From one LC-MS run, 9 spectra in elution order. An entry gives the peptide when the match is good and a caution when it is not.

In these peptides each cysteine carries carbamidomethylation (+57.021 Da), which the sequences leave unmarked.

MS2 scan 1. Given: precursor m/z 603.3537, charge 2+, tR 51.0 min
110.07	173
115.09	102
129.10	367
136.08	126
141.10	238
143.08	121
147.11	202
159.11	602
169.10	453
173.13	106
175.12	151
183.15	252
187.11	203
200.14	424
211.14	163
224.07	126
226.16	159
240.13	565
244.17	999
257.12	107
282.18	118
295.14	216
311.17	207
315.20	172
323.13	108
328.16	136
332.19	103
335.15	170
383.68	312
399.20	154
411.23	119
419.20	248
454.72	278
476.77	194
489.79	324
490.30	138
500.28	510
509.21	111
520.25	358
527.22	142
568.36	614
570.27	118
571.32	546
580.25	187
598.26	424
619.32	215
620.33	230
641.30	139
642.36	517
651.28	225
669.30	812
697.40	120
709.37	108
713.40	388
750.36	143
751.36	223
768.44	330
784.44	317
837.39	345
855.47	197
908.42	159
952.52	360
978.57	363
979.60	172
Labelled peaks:
mz,ion
175.12,y1
568.36,y5
697.40,y6
768.44,y7
978.57,y9
489.79,y9++
200.14,a2
Match: NLPLAEPPAKR
Confidence: 90%
Formula: C54H92N16O15

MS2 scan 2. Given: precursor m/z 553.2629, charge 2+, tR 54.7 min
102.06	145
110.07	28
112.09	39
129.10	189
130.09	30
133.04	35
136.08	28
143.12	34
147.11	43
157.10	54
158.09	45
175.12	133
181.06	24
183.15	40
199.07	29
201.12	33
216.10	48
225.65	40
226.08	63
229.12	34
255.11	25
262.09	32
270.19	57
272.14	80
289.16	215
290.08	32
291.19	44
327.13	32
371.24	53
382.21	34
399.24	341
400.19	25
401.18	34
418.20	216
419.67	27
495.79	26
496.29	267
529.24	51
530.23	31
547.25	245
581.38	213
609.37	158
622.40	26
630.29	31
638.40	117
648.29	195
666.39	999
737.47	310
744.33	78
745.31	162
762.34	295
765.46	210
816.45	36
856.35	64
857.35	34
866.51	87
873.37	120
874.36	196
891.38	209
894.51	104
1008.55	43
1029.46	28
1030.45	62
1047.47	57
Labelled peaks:
mz,ion
147.11,y1
816.45,y7
290.08,b2
129.10,y1-H2O
130.09,y1-NH3
133.04,a1
262.09,a2
102.06,Imm-E
Match: CEAEIDLQK
Confidence: 40%
Other possibilities: DRGAERMDR [25%]; other [35%]
More than one sequence is compatible with the scan.

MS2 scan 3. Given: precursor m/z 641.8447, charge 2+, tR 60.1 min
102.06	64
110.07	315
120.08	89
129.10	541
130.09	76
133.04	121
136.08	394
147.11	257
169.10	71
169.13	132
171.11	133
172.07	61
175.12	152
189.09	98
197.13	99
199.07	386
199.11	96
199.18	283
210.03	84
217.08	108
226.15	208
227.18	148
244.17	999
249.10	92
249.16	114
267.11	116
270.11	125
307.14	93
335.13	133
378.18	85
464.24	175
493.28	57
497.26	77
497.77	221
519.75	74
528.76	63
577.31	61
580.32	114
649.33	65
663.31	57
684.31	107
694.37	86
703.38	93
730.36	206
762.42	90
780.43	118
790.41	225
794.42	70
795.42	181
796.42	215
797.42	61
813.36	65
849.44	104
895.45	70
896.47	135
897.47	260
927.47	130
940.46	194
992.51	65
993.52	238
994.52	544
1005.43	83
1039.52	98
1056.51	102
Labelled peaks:
mz,ion
147.11,y1
244.17,y2
703.38,y6
790.41,y7
927.47,y8
464.24,y8++
1056.51,y9
528.76,y9++
227.18,b2
493.28,b4
780.43,b7
940.46,b8
1039.52,b9
129.10,y1-H2O
130.09,y1-NH3
226.15,y2-H2O
519.75,y9-H2O++
649.33,b6-H2O
762.42,b7-H2O
199.18,a2
102.06,Imm-E
110.07,Imm-H
133.04,Imm-C(cam)
Match: LLEHSSLCVPK
Confidence: 99%
Formula: C56H95N15O17S

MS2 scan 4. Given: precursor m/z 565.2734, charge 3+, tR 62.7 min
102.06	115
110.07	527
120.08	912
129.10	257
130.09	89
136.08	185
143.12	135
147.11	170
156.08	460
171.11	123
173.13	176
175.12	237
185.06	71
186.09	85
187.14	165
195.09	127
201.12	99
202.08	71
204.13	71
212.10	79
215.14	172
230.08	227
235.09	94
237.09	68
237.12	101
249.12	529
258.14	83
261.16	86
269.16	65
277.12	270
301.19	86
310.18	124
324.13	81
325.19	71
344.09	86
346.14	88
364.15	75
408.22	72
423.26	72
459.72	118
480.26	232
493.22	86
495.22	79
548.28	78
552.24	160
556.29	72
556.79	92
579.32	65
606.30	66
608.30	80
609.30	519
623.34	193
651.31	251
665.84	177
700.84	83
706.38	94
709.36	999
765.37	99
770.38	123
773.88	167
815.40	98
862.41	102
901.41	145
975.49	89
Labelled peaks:
mz,ion
175.12,y1
459.72,y7++
609.30,y10++
665.84,y11++
709.36,y12++
773.88,y13++
277.12,b2
364.15,b3
556.29,y4-H2O
901.41,y7-NH3
700.84,y12-NH3++
346.14,b3-H2O
249.12,a2
143.12,internal-IG-CO
171.11,internal-IG
173.13,internal-SI-CO
201.12,internal-SI
258.14,internal-SIG
102.06,Imm-E
120.08,Imm-F
Match: FESIGLENTEENRR
Confidence: 90%
Formula: C70H112N22O27

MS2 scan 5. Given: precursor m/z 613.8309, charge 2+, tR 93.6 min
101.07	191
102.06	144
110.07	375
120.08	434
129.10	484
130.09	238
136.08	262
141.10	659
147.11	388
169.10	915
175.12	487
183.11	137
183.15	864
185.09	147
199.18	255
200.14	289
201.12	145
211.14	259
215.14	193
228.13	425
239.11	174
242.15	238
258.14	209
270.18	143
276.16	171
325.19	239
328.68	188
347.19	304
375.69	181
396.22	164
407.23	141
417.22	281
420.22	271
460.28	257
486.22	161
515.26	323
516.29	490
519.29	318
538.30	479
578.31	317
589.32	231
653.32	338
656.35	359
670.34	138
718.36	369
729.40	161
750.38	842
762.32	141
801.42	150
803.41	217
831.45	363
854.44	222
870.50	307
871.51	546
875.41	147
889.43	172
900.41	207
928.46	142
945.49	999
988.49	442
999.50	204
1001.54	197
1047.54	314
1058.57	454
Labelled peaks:
mz,ion
147.11,y1
276.16,y2
347.19,y3
460.28,y4
589.32,y5
718.36,y6
831.45,y7
945.49,y8
1058.57,y9
578.31,y10++
169.10,b2
396.22,b4
129.10,y1-H2O
130.09,y1-NH3
258.14,y2-H2O
928.46,y8-NH3
141.10,a2
325.19,internal-PIN
486.22,internal-NLEE
102.06,Imm-E
Match: APINLEELAEK
Confidence: 90%
Formula: C54H91N13O19

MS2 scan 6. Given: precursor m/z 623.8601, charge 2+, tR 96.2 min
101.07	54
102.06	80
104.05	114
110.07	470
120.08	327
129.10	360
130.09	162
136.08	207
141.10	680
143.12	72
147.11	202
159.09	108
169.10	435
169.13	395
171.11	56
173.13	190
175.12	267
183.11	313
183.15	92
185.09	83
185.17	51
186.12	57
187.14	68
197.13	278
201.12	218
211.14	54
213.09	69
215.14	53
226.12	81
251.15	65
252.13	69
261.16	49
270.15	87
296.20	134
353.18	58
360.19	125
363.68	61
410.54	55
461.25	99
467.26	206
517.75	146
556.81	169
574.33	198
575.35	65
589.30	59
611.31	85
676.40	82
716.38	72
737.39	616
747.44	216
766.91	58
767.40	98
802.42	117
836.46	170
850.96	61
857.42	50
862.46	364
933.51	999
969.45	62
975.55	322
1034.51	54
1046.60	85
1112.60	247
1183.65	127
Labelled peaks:
mz,ion
175.12,y1
461.25,y4
574.33,y5
737.39,y6
836.46,y7
933.51,y8
467.26,y8++
1046.60,y9
201.12,b2
360.19,y6-H2O++
183.11,b2-H2O
296.20,b3-H2O
173.13,a2
136.08,Imm-Y
Match: VTLPVYLNATR
Confidence: 99%
Formula: C57H95N15O16

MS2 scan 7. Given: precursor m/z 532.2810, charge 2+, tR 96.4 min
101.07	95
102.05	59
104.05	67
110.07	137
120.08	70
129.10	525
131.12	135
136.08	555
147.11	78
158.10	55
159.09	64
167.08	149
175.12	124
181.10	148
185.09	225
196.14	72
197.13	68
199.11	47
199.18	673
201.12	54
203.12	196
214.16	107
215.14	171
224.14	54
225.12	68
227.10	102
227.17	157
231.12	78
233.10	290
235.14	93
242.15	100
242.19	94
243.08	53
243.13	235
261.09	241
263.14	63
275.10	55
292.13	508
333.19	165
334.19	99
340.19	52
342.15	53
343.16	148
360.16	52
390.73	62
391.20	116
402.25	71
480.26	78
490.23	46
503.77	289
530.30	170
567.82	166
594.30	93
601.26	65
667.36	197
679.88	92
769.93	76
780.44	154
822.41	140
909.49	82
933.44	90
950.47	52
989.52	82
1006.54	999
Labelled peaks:
mz,ion
147.11,y1
333.19,y2
480.26,y3
594.30,y4
822.41,y6
950.47,y7
242.15,b2
129.10,y1-H2O
933.44,y7-NH3
224.14,b2-H2O
225.12,b2-NH3
214.16,a2
101.07,Imm-Q
120.08,Imm-F
159.09,Imm-W
Match: IQDINFWK
Confidence: 90%
Formula: C51H74N12O13

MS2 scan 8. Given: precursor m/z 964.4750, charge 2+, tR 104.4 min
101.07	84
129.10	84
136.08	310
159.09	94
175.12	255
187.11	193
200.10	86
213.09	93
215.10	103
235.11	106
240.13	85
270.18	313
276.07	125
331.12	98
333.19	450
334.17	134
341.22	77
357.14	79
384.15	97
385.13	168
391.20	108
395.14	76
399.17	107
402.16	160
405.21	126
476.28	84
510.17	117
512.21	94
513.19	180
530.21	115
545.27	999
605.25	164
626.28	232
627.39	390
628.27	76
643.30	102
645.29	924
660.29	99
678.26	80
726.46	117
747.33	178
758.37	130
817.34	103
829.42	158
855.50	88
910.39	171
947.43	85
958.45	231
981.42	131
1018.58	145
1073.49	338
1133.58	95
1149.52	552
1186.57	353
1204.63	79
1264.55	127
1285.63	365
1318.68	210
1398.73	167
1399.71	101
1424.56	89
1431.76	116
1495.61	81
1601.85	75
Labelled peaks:
mz,ion
175.12,y1
645.29,y6
758.37,y7
829.42,y8
958.45,y9
1073.49,y10
1186.57,y11
1285.63,y12
1398.73,y13
331.12,b3
402.16,b4
530.21,b5
643.30,b6
628.27,y6-NH3
384.15,b4-H2O
385.13,b4-NH3
512.21,b5-H2O
513.19,b5-NH3
626.28,b6-NH3
101.07,a1
341.22,internal-QIV
Match: QSDAQIVIDEALPGSNDR
Confidence: 99%
Formula: C79H130N24O32
Looks chimeric with: VGIYACDPAAYSDPDWK, charge 2, m/z 964.42; its peaks: b3 270.18, y2 333.19, y4 545.27, y5 660.29, y6 747.33, y7 910.39, b9 947.43, y8 981.42, y10 1149.52, y11 1264.55, y13 1495.61

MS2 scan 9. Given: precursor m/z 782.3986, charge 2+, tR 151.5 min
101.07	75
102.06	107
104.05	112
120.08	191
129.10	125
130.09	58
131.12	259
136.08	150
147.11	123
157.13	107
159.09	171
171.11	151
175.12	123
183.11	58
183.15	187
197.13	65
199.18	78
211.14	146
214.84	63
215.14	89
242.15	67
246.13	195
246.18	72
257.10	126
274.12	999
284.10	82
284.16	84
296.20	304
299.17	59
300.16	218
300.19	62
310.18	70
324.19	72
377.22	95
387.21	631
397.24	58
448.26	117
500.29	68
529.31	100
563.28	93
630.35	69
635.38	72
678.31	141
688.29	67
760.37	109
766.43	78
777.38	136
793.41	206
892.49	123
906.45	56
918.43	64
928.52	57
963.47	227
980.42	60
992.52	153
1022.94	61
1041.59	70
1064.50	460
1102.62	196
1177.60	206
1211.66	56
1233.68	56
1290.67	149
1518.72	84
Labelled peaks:
mz,ion
147.11,y1
246.18,y2
377.22,y3
448.26,y4
563.28,y5
678.31,y6
777.38,y7
963.47,y8
1064.50,y9
1177.60,y10
1290.67,y11
274.12,b2
387.21,b3
500.29,b4
129.10,y1-H2O
130.09,y1-NH3
246.13,a2
197.13,internal-IT-H2O
215.14,internal-IT
104.05,Imm-M
159.09,Imm-W
Match: LCLITWVDDAMVK
Confidence: 99%
Formula: C70H114N16O20S2

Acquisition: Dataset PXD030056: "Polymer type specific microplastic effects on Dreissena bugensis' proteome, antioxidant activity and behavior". Sample origin: Dreissena rostriformis bugensis. Experimental condition: material: digestive gland. The protease used was trypsin. Instrument: Q Exactive HF-X.